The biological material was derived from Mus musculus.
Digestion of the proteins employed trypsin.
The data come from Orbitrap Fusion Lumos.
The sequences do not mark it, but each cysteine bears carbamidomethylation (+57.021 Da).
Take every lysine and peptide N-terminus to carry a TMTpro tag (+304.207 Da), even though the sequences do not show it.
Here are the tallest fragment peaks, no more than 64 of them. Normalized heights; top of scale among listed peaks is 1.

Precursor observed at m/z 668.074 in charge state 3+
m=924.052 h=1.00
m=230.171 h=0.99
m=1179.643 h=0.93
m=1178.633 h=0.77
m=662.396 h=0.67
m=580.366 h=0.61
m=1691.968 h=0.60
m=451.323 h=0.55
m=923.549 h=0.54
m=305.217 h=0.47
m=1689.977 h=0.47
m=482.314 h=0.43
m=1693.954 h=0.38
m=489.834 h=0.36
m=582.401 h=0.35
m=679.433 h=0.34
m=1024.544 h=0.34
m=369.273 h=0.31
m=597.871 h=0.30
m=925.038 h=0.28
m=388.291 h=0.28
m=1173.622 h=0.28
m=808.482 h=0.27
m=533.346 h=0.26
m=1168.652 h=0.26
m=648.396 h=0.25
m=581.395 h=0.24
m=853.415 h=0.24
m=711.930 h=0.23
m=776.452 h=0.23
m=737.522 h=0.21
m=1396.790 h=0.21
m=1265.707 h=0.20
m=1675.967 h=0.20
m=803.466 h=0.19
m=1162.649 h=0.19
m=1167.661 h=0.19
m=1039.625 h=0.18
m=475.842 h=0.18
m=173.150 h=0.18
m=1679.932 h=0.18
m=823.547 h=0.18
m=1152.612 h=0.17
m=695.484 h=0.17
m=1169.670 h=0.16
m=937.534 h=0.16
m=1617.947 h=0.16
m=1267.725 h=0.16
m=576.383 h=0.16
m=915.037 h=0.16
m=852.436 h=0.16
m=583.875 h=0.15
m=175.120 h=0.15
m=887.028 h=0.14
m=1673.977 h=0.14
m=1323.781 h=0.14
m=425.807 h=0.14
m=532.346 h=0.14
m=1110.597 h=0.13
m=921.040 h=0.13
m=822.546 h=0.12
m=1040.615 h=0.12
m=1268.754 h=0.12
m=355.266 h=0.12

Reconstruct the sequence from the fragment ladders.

The precursor at m/z 668.074 with charge 3+ has a neutral mass of 2001.200 Da.

From the C-terminus, the y series, with water plus one proton (19.018) as its origin:
y1 451.323: +432.305 = K(+304.21)
y2 580.366: +129.043 = E
y3 679.433: +99.067 = V
y4 808.482: +129.049 = E
y5 937.534: +129.052 = E
y7 1152.612: +215.078 = possibly N + T, or Q + S (order not shown)
y8 1265.707: +113.095 = L/I
The whole peptide (MH+) lies 736.50 above the last y ion, matching K(+304.21) with the terminal +304.21

Beginning at a proton (1.007), read the b ions from the N-terminus:
b1 737.522: +736.515 = K(+304.21) with the terminal +304.21
b? 1323.781: +586.259 = a gap of unknown composition
Mass difference, last b ion to MH+ minus H2O: 660.42 = a gap of unknown composition

What the steps support is KL[gap 215.078]EEVEK; they leave the rest open. L is written for L/I.

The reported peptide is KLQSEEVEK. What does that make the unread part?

Gap 215.078 -> QS (215.091)
Its calculated mass is 2001.193 Da, and the precursor gives 2001.200.

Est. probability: 99%
Explained peaks: y1 at 451.323; y2 at 580.366; y3 at 679.433; y4 at 808.482; y5 at 937.534; y6 at 1024.544; y7 at 1152.612; y8 at 1265.707; b1 at 737.522; b2^2 at 425.807; b3^2 at 489.834; b4^2 at 533.346; b5^2 at 597.871; b6 at 1323.781; b6^2 at 662.396; b7^2 at 711.930; b8^2 at 776.452; intact tag at 305.217